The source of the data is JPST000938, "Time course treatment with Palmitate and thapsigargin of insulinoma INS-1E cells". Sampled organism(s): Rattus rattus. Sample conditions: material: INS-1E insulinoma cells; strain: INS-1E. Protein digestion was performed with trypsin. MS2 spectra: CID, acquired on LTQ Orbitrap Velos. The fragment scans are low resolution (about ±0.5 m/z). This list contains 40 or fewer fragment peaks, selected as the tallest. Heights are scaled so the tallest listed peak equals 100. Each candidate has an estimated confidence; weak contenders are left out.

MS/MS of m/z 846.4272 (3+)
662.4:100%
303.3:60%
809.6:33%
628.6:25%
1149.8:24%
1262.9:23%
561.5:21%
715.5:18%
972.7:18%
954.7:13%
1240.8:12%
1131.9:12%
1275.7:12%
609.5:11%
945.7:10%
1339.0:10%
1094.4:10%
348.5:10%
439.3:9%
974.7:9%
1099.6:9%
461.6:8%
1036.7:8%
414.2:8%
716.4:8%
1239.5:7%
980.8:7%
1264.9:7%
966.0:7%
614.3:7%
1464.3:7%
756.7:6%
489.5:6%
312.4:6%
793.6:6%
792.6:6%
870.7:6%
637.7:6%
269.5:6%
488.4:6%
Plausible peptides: {"(+304.21)-ALTVW(+31.99)ELISSEYFTEEQR": "85%"}
Mods: an iTRAQ 8-plex tag on the N-terminus and dioxidation on W5 | Calculated mass: 2536.2640 Da | Backbone bonds with an ion: 10 of 17 | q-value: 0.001 | Stretches of unproven order: A1-L2, V4-E6, S9-E11, Q17-R18
Assignments: 303.3 is y2, 561.5 is y4, 662.4 is y5, 809.6 is y6, 972.7 is y7, 1275.7 is y10, 974.7 is y15++, 489.5 is b2, 1036.7 is b6, 1149.8 is b7, 1262.9 is b8, 792.6 is y6-NH3, 954.7 is y7-H2O, 1131.9 is b7-H2O, 348.5 is a1, 461.6 is a2